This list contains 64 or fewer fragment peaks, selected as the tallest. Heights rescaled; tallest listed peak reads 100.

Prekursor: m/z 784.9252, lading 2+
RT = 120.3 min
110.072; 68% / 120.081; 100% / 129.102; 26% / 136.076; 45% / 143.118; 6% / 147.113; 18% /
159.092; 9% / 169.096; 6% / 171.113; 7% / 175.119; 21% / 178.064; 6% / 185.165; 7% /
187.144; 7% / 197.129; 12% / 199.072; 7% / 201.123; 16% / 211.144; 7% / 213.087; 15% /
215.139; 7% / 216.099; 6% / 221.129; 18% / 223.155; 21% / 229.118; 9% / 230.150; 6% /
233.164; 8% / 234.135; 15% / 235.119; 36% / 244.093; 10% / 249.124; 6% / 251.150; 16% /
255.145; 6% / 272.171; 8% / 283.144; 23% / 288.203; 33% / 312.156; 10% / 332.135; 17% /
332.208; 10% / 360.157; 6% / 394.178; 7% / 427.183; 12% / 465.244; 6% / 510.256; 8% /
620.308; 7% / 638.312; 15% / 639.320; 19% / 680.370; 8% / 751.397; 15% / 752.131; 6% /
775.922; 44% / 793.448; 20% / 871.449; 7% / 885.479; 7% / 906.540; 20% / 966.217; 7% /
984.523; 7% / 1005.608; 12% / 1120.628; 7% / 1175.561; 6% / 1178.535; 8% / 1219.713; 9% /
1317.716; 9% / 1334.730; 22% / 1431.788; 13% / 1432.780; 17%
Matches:
  HPDVDVLISFASLR (confidence 99%)
Modified residues: none
Elemental formula: C71H113N19O21
Theoretical neutral mass: 1567.8358 Da
Error: +0.0 ppm
Share of listed intensity explained: 52%
Bond coverage: 10 of 13
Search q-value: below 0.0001
Residues the ladder does not order: S9-S12
Annotation:
110.072; 68% [immonium H] / 120.081; 100% [immonium F] / 129.102; 26% [none] / 136.076; 45% [none] / 143.118; 6% [none] / 147.113; 18% [none] /
159.092; 9% [none] / 169.096; 6% [none] / 171.113; 7% [none] / 175.119; 21% [y1] / 178.064; 6% [none] / 185.165; 7% [none] /
187.144; 7% [none] / 197.129; 12% [none] / 199.072; 7% [none] / 201.123; 16% [int IS] / 211.144; 7% [none] / 213.087; 15% [int PD] /
215.139; 7% [none] / 216.099; 6% [none] / 221.129; 18% [none] / 223.155; 21% [none] / 229.118; 9% [none] / 230.150; 6% [none] /
233.164; 8% [none] / 234.135; 15% [none] / 235.119; 36% [b2] / 244.093; 10% [none] / 249.124; 6% [none] / 251.150; 16% [none] /
255.145; 6% [none] / 272.171; 8% [none] / 283.144; 23% [none] / 288.203; 33% [y2] / 312.156; 10% [int PDV] / 332.135; 17% [b3-H2O] /
332.208; 10% [none] / 360.157; 6% [none] / 394.178; 7% [none] / 427.183; 12% [int PDVD] / 465.244; 6% [none] / 510.256; 8% [none] /
620.308; 7% [none] / 638.312; 15% [none] / 639.320; 19% [none] / 680.370; 8% [y6] / 751.397; 15% [none] / 752.131; 6% [none] /
775.922; 44% [prec-H2O(2+)] / 793.448; 20% [y7] / 871.449; 7% [none] / 885.479; 7% [none] / 906.540; 20% [y8] / 966.217; 7% [none] /
984.523; 7% [none] / 1005.608; 12% [y9] / 1120.628; 7% [y10] / 1175.561; 6% [none] / 1178.535; 8% [none] / 1219.713; 9% [y11] /
1317.716; 9% [y12-NH3] / 1334.730; 22% [y12] / 1431.788; 13% [y13] / 1432.780; 17% [y13 isotope]

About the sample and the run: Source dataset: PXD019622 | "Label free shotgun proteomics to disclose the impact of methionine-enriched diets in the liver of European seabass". The analysed material came from Dicentrarchus labrax. Experimental condition: material: liver; time: 85 days of feeding. Digested with trypsin. MS/MS acquired on Q Exactive.